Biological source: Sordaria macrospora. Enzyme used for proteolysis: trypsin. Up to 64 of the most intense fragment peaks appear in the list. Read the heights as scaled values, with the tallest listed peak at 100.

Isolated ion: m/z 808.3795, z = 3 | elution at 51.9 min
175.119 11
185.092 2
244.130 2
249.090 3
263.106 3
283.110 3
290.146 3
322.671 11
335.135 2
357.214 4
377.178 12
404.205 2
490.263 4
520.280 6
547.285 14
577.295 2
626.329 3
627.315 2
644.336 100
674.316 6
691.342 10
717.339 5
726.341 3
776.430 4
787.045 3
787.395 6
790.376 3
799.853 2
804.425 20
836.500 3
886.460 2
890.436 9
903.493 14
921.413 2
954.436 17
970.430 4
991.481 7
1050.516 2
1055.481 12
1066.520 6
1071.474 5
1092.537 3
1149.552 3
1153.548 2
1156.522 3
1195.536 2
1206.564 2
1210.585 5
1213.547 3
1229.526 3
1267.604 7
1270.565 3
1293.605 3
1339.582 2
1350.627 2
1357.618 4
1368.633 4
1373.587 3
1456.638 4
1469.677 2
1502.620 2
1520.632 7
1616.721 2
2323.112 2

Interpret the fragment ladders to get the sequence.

The precursor ion at m/z 808.3795 carries charge 3+, so its neutral mass is 2422.117 Da.

y-ion ladder, read starting at the C-terminus, from H2O plus a proton (19.018):
y1 175.119: +156.101 = R
y2 290.146: +115.027 = D
y3 377.178: +87.032 = S
y4 490.263: +113.085 = L/I
y5 547.285: +57.022 = G
y6 644.336: +97.051 = P
y8 954.436: +310.100 = possibly M(+15.99) + Y (order not shown)
y9 1055.481: +101.045 = T
y10 1156.522: +101.041 = T
y11 1213.547: +57.025 = G
y12 1270.565: +57.018 = G
y? 1520.632: +250.067 = a gap (residues unknown)
Beyond the last y ion, up to the whole peptide (MH+): 902.49 = a gap (residues unknown)

b ions in order from the N-terminus, measured from a proton (1.007):
b2 244.130: +243.123 = possibly D + K, or R + S (order not shown)
b3 357.214: +113.084 = L/I
b4 520.280: +163.066 = Y
b5 577.295: +57.015 = G
b6 691.342: +114.047 = N
b7 804.425: +113.083 = L/I
b8 903.493: +99.068 = V
b9 1066.520: +163.027 = M(+31.99)
b10 1153.548: +87.028 = S
b11 1210.585: +57.037 = G
b12 1267.604: +57.019 = G
b13 1368.633: +101.029 = T
b14 1469.677: +101.044 = T
b15 1616.721: +147.044 = M(+15.99)

Between the cleavages of b 1616.721 and y 644.336, by the precursor mass: 163.07 = Y

Partial sequence: <gap 243.123>LYGNLVM(diox)SGGTTM(ox)YPGLSDR. Read L as L or I.

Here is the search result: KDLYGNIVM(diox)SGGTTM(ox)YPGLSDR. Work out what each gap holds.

The gap of 243.123 is KD, calculated 243.122.
Total: 2422.114 Da calculated, 2422.117 Da from the precursor.

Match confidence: 0.90
Labelled peaks: 175.119 y(1), 244.130 b(2), 249.090 internal TM(ox), 263.106 internal VM(diox), 290.146 y(2), 322.671 y(6) 2+, 335.135 internal YGN, 357.214 b(3), 377.178 y(3), 404.205 y(7) 2+, 490.263 y(4), 520.280 b(4), 547.285 y(5), 577.295 b(5), 626.329 y(6)-H2O, 627.315 y(6)-NH3, 644.336 y(6), 674.316 b(6)-NH3, 691.342 b(6), 726.341 b(14)-H2O 2+, 776.430 a(7), 787.045 precursor-CH4SO 3+, 787.395 b(7)-NH3, 790.376 y(7)-NH3, 799.853 b(15)-H2O 2+, 804.425 b(7), 886.460 b(8)-NH3, 890.436 y(8)-CH4SO, 903.493 b(8), 954.436 y(8), 991.481 y(9)-CH4SO, 1055.481 y(9), 1066.520 b(9), 1092.537 y(10)-CH4SO, 1149.552 y(11)-CH4SO, 1153.548 b(10), 1156.522 y(10), 1195.536 y(11)-H2O, 1210.585 b(11), 1213.547 y(11), 1267.604 b(12), 1270.565 y(12), 1293.605 y(13)-CH4SO, 1339.582 y(13)-H2O, 1350.627 b(13)-H2O, 1357.618 y(13), 1368.633 b(13), 1456.638 y(14)-CH4SO, 1469.677 b(14), 1502.620 y(14)-H2O, 1520.632 y(14), 1616.721 b(15)